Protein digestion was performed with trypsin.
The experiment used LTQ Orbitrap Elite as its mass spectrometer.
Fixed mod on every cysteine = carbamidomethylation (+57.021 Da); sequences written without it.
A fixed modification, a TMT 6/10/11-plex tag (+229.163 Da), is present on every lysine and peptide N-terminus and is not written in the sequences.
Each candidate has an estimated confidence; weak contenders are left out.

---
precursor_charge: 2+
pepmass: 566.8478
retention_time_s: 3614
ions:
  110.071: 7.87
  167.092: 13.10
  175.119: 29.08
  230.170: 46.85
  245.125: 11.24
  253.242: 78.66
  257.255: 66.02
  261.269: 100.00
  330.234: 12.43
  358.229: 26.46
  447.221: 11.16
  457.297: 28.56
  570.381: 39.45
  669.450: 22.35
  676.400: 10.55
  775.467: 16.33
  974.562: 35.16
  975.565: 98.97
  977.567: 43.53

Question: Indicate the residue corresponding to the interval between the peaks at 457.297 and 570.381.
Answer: The gap amounts to 113.084; the matching residue is leucine or isoleucine (L/I) at residue mass 113.084.

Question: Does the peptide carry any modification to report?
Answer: No, there is none to report.

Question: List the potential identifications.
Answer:
  QVLTISSR | 98%

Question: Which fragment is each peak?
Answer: {"175.119": "y1", "230.170": "intact tag", "245.125": "y2-17", "330.234": "a1", "358.229": "b1", "457.297": "b2", "570.381": "b3", "676.400": "y6", "775.467": "y7"}

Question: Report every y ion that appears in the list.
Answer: y1, y6 and y7.